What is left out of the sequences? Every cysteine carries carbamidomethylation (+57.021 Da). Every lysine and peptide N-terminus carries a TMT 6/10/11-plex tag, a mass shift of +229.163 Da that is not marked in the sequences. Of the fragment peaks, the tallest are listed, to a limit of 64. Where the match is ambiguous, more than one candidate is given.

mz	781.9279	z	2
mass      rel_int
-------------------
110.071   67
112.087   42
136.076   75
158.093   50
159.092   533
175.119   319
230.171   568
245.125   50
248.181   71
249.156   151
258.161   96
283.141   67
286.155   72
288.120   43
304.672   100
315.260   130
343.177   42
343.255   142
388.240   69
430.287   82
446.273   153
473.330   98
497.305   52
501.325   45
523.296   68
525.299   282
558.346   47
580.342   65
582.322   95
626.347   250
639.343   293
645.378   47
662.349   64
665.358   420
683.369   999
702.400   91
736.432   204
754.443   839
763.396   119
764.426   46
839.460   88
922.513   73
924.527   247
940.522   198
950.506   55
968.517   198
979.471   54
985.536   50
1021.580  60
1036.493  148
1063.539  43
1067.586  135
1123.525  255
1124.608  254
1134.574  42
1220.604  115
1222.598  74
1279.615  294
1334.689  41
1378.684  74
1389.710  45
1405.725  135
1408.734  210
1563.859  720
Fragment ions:
230.171: intact tag
175.119: y1
343.255: b1
315.260: a1
1220.604: y12
473.330: a3
702.400: b6
430.287: b2
136.076: Y immonium
286.155: y2-NH3
158.093: y1-NH3
558.346: b4
645.378: b5
501.325: b3
112.087: R-NH3 immonium
Putative IDs:
#1 LSAGSGPGQYLQR (confidence 90%)
Modifications: only the fixed ones
Chemical formula: C65[13C]4H112N19[15N]O21
Explained intensity: 18%
Bond coverage: 7 of 12
Source protein: Carnitine O-palmitoyltransferase 2, mitochondrial (CPT2, P23786)
Position in protein: 25-37
Measured neutral mass: 1561.841 Da

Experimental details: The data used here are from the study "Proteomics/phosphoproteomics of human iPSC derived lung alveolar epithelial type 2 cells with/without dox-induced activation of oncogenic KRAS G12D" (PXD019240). The biological source of the sample is Homo sapiens. Sample details: strain: iPSC line with NKX2-1 GFP and SFTPC tdTomato reporters; material: iPSC-derived alveolar epithelial type 2 cells; genotype: doxycycline-inducible KRAS G12D in AAVS1; extract: whole proteome; tmt mix: doxycycline vs vehicle. Protein cleavage by trypsin. Measurements were performed with Q Exactive HF-X as the instrument. Fragments with a clear isotope pattern were recalculated as singly charged ions.